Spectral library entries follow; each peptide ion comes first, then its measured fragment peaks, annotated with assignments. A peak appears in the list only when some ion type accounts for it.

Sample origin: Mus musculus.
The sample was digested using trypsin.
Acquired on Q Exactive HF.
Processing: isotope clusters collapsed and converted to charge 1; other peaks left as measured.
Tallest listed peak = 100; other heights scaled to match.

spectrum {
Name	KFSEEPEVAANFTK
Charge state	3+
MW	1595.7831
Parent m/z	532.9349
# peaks
[102.056,10.41] <imm(E)>
[120.081,21.67] <imm(F)>
[129.103,48.86] <y1-H2O>
[130.087,13.06] <y1-NH3>
[147.113,27.59] <y1>
[248.161,16.92] <y2>
[257.125,8.23] <int. AAN>
[276.171,5.61] <b2>
[346.125,6.32] <int. SEE>
[395.230,14.00] <y3>
[404.194,7.96] <int. AANF>
[474.236,6.86] <b4-H2O>
[479.755,8.16] <y9-H2O²⁺>
[492.247,14.88] <b4>
[509.274,18.15] <y4>
[580.311,47.34] <y5>
[593.295,7.12] <a5>
[603.280,11.20] <b5-H2O>
[621.290,66.02] <b5>
[651.348,100.00] <y6>
[701.315,4.97] <b6-NH3>
[750.416,42.71] <y7>
[819.391,5.35] <a7>
[829.375,6.53] <b7-H2O>
[847.386,72.95] <b7>
[879.460,7.32] <y8>
[946.453,9.33] <b8>
}
How sure: 0.99